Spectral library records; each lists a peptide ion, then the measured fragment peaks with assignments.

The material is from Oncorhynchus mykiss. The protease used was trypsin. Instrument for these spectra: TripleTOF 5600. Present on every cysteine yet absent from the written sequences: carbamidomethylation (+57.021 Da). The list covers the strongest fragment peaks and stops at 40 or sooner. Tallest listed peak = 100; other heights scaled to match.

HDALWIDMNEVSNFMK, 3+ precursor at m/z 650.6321
216.099	9	int. NE-CO
235.106	10	?
244.095	16	int. NE
244.162	29	?
253.094	27	b2
278.153	16	y2
306.117	10	b3-H2O
324.133	29	b3
409.221	11	a4
436.228	10	?
437.215	68	b4
526.220	13	?
539.263	18	y4
561.284	11	?
565.268	26	?
579.302	11	?
582.349	12	?
595.299	24	a5
623.294	100	b5
626.295	63	y5
653.302	14	?
725.363	51	y6
736.377	31	b6
738.398	12	?
765.387	49	?
781.460	13	?
851.403	59	b7
852.425	21	?
853.409	16	?
854.404	39	y7
873.477	11	?
876.408	12	?
893.448	29	?
894.529	12	?
968.453	35	y8
982.467	9	?
1056.516	16	?
1072.527	10	?
1197.505	13	y10-NH3
1214.518	29	y10
Posterior probability: 99%

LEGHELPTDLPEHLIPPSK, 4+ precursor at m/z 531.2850
215.135	9	a2
300.157	19	b3
304.167	9	?
311.129	9	?
314.133	10	int. PTD
324.126	19	?
331.196	12	y3
409.219	10	a4
410.245	12	y4-H2O
428.252	100	y4
437.208	8	b4
481.940	12	y13³⁺
538.265	12	a5
541.329	10	y5
548.252	10	b5-H2O
565.836	9	y10²⁺
566.259	51	b5
590.333	12	int. PEHLI
623.338	14	y11²⁺
647.326	9	?
661.363	8	?
673.399	8	?
673.871	10	y12²⁺
679.336	34	b6
722.383	10	y13²⁺
748.401	9	?
760.388	8	?
761.423	32	?
762.436	15	?
790.367	9	?
877.399	9	?
919.500	8	?
929.470	10	?
948.496	14	?
992.477	14	b9
1016.548	21	?
1017.580	12	y9
1017.586	23	?
1018.561	9	?
2104.075	18	?
Posterior probability: 99%